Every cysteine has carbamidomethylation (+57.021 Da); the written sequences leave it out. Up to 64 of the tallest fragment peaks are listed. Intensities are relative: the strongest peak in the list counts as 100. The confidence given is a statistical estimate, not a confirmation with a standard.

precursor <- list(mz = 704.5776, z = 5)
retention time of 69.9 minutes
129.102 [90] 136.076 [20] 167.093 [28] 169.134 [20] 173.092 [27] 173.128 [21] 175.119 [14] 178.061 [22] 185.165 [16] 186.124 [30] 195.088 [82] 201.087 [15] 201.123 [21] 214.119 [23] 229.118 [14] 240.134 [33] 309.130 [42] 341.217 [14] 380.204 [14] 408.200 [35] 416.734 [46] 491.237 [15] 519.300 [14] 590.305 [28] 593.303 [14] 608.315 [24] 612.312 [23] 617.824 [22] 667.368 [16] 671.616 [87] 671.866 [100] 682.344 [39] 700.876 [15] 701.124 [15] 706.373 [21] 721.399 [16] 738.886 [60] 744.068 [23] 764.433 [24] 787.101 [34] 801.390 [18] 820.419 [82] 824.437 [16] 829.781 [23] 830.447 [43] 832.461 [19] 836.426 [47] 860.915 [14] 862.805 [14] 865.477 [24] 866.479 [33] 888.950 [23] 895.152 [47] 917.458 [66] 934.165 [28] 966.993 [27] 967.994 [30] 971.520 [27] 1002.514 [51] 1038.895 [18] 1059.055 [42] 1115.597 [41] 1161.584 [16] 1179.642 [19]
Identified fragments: 195.09: b2; 820.42: y14²⁺; 917.46: y16²⁺; 738.89: y13²⁺; 1002.51: y18²⁺; 895.15: y24³⁺; 836.43: b8; 416.73: y7²⁺; 309.13: b3; 1059.06: y19²⁺; 1115.60: y20²⁺; 682.34: y12²⁺; 408.20: b4; 186.12: int(NV-CO); 590.31: b6-H2O; 167.09: a2; 934.17: b26³⁺; 966.99: y17²⁺; 173.09: int(AE-CO); 608.32: b6; 888.95: y15²⁺; 744.07: y20³⁺; 214.12: int(NV); 829.78: y22³⁺; 617.82: y11²⁺; 706.37: y19³⁺; 173.13: int(VT-CO); 201.12: int(VT); 136.08: Imm-Y; 832.46: y7; 1179.64: y21²⁺; 721.40: b7; 1161.58: b11; 201.09: int(AE); 491.24: b5-H2O; 229.12: int(ID); 380.20: a4; 341.22: int(LAVG); 519.30: y4; 175.12: y1; 862.81: y23³⁺
Putative peptide: GHNVTVIDPVEKLLAVGHYLESTVDIAESTRR (prob. 0.99)
PTMs: none
Theoretical neutral mass: 3517.8529 Da
Precursor error: -0.4 ppm
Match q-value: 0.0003
Measured neutral mass: 3517.852 Da

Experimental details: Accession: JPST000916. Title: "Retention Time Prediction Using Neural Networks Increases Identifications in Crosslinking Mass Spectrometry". The sample under study is from Escherichia coli. Recorded for this sample: material: Fanconi anaemia monoubiquitin ligase complex; extract: SCX fractionation; fraction: SCX 25 to 28. The digest was prepared with trypsin. Tandem mass spectra were obtained on Q Exactive.